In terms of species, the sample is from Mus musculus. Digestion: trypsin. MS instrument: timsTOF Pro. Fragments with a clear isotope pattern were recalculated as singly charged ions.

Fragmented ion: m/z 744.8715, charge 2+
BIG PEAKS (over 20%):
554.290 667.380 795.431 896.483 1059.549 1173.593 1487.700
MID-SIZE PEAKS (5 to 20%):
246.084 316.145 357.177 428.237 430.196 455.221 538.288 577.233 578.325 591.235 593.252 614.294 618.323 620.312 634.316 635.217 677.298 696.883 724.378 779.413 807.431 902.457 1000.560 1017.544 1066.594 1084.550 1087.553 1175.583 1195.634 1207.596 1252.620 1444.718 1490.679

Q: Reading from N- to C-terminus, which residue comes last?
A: Alanine, A.

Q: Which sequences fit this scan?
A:
1) TDVNYTQLVDLHA | confident

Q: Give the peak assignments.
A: 316.15 -> b3+, 430.20 -> b4+, 455.22 -> y4+, 554.29 -> y5+, 593.25 -> b5+, 667.38 -> y6+, 795.43 -> y7+, 896.48 -> y8+, 1059.55 -> y9+, 1173.59 -> y10+

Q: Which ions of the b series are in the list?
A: b3, b4 and b5.

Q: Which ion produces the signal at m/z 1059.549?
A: The peak at m/z 1059.549 comes from y9+, that is, the last 9 residues (YTQLVDLHA), charge 1+.

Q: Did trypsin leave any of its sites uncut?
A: No site was missed.

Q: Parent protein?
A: Phospholipid hydroperoxide glutathione peroxidase GPX4 (Gpx4, O70325), residues 76 to 88 (not unique: other genes encoding it, 1).